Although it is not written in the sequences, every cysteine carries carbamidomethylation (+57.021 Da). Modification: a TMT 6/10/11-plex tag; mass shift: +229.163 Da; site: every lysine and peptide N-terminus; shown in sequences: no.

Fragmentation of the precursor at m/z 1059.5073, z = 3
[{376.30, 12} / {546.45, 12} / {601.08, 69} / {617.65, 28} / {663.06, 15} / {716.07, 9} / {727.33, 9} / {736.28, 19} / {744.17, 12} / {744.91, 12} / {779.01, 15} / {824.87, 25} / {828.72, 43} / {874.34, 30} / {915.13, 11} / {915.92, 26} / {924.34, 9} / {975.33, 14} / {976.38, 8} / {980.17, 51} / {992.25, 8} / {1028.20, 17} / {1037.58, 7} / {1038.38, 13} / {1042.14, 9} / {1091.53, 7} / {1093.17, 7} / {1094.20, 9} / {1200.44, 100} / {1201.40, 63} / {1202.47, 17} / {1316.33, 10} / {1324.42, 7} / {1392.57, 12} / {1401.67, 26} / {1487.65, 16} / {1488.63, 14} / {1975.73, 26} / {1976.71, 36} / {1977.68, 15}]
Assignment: M[Oxidation]TEEPLM[Oxidation]CAYCVTEPGAGSDVAGIK
Assignment confidence: 90%
Next best: -
Molecular formula: C128[13C]8H220N30[15N]2O46S4; Theoretical neutral mass: 3175.4951 Da; Precursor error: +1.6 ppm; Matched intensity: 64%; Bond coverage: 11 of 24; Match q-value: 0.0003; Protein: Medium-chain specific acyl-CoA dehydrogenase, mitochondrial (ACADM, P11310); Residues: 149-173; Order taken from the database: M1-E4, P5-A9, C11-V12, G16-A17, G18-V21, G23-I24
Labelled peaks: y1 (376.30) | y3 (546.45) | y11(2+) (601.08) | y4 (617.65) | b9(2+) (663.06) | y13(2+) (716.07) | b4 (736.28) | b12(2+) (874.34) | b13(2+) (924.34) | y8 (975.33) | y8 13C (976.38) | b14-18(2+) (980.17) | b15(2+) (1037.58) | y11 (1200.44) | y11 13C (1201.40) | b22(2+) (1316.33) | b9 (1324.42) | b10 (1487.65) | b10 13C (1488.63) | b14 (1976.71) | b14 13C (1977.68)

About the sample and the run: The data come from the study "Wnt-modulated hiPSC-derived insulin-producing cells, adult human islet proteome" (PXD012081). Species: Homo sapiens. Recorded for this sample: run type: fraction series; material: hiPSC-derived pancreatic endocrine cells and adult pancreatic islets (mixed in TMT pool); extract: basic pH reversed-phase peptide fraction. The protease used was trypsin. The peptide ions were fragmented by CID; the mass spectrometer was Orbitrap Fusion. Fragment m/z values are accurate only to about 0.5.